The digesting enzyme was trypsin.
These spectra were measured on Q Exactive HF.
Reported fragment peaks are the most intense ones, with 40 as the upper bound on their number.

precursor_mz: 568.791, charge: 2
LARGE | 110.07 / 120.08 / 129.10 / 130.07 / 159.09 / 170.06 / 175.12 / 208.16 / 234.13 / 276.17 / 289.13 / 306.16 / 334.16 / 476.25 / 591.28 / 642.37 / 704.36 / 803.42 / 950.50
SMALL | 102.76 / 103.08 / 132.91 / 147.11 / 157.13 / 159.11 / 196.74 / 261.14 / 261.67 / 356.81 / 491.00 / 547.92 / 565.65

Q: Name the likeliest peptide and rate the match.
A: WFVLDAETR
Match probability: 0.99

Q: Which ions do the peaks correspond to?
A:
120.08 → Imm-F
159.09 → Imm-W
175.12 → y1
276.17 → y2
306.16 → a2
334.16 → b2
476.25 → y4
591.28 → y5
704.36 → y6
803.42 → y7
950.50 → y8

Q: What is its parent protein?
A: Echinoderm microtubule-associated protein-like 4 (EML4, Q9HC35), residues 657 to 665.

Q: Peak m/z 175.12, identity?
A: Ion y1 is the peak at m/z 175.12: the last residue (R), charge 1+.